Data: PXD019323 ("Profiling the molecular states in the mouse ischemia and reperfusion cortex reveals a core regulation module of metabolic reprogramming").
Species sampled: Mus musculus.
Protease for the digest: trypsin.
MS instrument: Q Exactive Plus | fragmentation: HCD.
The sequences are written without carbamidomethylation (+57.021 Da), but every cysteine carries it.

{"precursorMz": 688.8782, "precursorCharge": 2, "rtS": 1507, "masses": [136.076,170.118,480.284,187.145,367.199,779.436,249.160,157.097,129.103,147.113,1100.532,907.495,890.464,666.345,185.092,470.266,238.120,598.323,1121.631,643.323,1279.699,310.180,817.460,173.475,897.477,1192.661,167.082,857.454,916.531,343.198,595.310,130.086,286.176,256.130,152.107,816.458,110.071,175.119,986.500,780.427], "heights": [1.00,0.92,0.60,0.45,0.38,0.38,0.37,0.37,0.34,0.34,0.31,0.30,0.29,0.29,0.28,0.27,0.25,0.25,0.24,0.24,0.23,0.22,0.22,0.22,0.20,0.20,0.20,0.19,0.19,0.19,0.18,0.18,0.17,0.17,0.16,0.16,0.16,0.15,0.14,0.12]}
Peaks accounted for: 129.103: y1-H2O, 130.086: y1-NH3, 136.076: imm. Y, 147.113: y1, 157.097: a2, 167.082: b2-H2O, 185.092: b2, 238.120: b3-H2O, 256.130: b3, 286.176: AK(hib) internal, 310.180: y2, 343.198: K(hib)Q internal, 367.199: y3, 470.266: b4, 480.284: y4, 595.310: y5, 598.323: b5, 666.345: y6, 779.436: y7, 890.464: y8-NH3, 897.477: b8, 907.495: y8, 1121.631: y9, 1192.661: y10, 1279.699: y11
Sequences that fit:
1. PSAK(hib)QLADIGYK, good
Modifications: hydroxyisobutyrylation on K4 | Chemical formula: C62H101N15O20 | Monoisotopic mass: 1375.7347 Da | Matched intensity: 65% | Backbone bonds with an ion: 11 of 11 | Organism: Mus musculus | Measured neutral mass: 1375.742 Da | Residues whose order the peaks leave open: none